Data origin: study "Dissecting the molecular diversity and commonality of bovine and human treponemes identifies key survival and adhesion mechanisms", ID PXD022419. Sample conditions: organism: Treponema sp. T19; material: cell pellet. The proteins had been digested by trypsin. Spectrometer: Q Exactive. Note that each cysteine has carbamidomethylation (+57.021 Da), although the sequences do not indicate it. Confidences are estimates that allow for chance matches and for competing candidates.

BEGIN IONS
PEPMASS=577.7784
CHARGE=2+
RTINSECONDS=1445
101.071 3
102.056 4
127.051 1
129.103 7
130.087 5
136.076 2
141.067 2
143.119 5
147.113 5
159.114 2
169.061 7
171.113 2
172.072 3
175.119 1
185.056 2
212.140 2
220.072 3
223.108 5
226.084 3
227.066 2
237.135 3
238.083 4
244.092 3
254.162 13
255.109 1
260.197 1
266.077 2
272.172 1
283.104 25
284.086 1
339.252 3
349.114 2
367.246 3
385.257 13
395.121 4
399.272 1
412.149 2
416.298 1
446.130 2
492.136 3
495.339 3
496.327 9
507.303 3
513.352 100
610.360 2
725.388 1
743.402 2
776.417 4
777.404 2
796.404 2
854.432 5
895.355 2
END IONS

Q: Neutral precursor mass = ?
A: Taking the proton mass 1.00728 off the m/z and then multiplying by 2 gives 1153.542 Da.

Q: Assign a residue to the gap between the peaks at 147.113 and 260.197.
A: Taking the difference yields 113.084, in agreement with leucine or isoleucine (L/I), residue mass 113.084.

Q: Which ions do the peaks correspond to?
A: 101.071 -> imm(Q), 102.056 -> imm(E), 129.103 -> y1-H2O, 130.087 -> y1-NH3, 141.067 -> a2, 147.113 -> y1, 169.061 -> b2, 172.072 -> int. GN, 226.084 -> int. NE-H2O, 244.092 -> int. NE, 254.162 -> int. PR, 255.109 -> a3, 260.197 -> y2, 266.077 -> b3-NH3, 283.104 -> b3, 367.246 -> int. PRI, 395.121 -> b4-NH3, 399.272 -> y3-NH3, 412.149 -> b4, 416.298 -> y3, 495.339 -> y4-H2O, 496.327 -> y4-NH3, 513.352 -> y4, 725.388 -> y6-H2O, 743.402 -> y6, 854.432 -> y7-H2O, 895.355 -> b8

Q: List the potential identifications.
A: (pyro)-QGNEDDPRIK [confident, 99%]

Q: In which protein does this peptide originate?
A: Lipoprotein (HMPREF9195_02372, A0AA87NN64, Treponema medium), residues 230 to 239.

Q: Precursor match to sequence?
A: The computed m/z is 577.7755; the error is therefore +5.1 ppm.